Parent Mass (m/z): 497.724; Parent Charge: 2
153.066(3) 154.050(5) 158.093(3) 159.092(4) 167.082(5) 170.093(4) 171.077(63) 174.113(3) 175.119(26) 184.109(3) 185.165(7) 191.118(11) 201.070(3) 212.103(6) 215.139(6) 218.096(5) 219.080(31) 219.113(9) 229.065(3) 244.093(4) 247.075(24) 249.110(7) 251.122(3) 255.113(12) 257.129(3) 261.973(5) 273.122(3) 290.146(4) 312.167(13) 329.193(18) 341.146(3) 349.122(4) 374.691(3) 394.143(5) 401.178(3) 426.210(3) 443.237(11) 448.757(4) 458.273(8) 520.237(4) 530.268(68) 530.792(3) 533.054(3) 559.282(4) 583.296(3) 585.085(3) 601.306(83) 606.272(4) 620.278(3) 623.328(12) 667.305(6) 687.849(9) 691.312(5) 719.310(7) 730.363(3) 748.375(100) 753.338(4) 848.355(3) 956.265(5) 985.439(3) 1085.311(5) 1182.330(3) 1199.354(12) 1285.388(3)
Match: N(deam)MFASNPGR
Probability correct: 99%
Elemental formula: C41H63N13O14S; Calculated mass: 993.4338 Da; Share of listed intensity explained: 62%; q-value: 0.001; Order not shown by the fragments: N1-M2, P7-G8
Assignments:
mz,ion
175.119,y1
329.193,y3
443.237,y4
530.268,y5
601.306,y6
748.375,y7
374.691,y7^2
247.075,b2
394.143,b3
158.093,y1-NH3
312.167,y3-NH3
426.210,y4-NH3
583.296,y6-H2O
730.363,y7-H2O
229.065,b2-H2O
219.080,a2
184.109,int. NP-CO
191.118,int. FA-CO
212.103,int. NP
219.113,int. FA
273.122,int. ASN

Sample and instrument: Species: Chlamydomonas reinhardtii. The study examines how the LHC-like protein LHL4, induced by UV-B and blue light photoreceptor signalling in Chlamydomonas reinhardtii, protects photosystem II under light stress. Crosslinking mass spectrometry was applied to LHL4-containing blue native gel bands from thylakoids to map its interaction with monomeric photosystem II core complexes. The sample was digested using trypsin. Data acquired on Orbitrap Exploris 480.